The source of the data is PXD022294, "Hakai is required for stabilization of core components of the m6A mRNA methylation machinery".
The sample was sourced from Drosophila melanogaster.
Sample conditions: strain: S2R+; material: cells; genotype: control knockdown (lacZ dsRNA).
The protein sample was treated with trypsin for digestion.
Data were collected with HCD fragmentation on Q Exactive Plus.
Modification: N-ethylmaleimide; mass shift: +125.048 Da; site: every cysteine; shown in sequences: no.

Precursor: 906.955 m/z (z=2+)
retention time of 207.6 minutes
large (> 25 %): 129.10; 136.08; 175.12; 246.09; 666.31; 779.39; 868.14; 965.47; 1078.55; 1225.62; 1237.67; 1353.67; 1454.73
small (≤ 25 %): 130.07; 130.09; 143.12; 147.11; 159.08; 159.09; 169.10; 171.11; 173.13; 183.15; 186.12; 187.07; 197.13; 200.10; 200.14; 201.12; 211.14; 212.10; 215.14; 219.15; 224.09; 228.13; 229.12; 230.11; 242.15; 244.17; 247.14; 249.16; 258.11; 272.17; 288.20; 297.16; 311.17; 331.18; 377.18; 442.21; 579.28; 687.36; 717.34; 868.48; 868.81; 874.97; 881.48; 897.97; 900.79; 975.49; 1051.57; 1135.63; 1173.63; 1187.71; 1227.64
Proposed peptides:
1. MGGLTQFIWISSDTTR - 99%
PTMs: none | Chemical formula: C80H125N21O25S | Share of listed intensity explained: 38% | Taxon: Drosophila melanogaster | Observed mass: 1811.895 Da | Stretches of unproven order: M1-G3, S12-T15
What each peak is: y8 965.47, y9 1078.55, y6 666.31, y1 175.12, y7 779.39, y10 1225.62, y12 1454.73, y11 1353.67, b3 246.09, internal-GGL 228.13, y5 579.28, imm(W) 159.09, b7-18 717.34, internal-TQF 377.18, b5-18 442.21